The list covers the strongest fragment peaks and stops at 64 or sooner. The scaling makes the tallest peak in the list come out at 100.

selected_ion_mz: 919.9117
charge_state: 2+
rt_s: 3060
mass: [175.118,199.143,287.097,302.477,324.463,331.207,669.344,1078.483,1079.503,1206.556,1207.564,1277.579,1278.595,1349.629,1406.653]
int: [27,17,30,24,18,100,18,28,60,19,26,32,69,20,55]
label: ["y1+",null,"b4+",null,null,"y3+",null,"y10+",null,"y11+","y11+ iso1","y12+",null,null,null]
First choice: DGGGFGAAQDSESTIDGVR
Chance of being right: 90%
Modified residues: none
Calculated monoisotopic mass: 1837.8078 Da
Explained intensity: 48%
Protein: Thioredoxin domain-containing protein (F6W70_04505, A0AAD3X437)
Protein positions: 299-317
Observed mass: 1837.809 Da
Order not shown by the fragments: D1-G4, F5-A7, D10-D16, G17-V18

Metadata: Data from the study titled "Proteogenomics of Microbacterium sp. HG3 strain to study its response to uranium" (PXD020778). The sample was obtained from Microbacterium sp. The protease used was trypsin. Acquired on Q Exactive HF.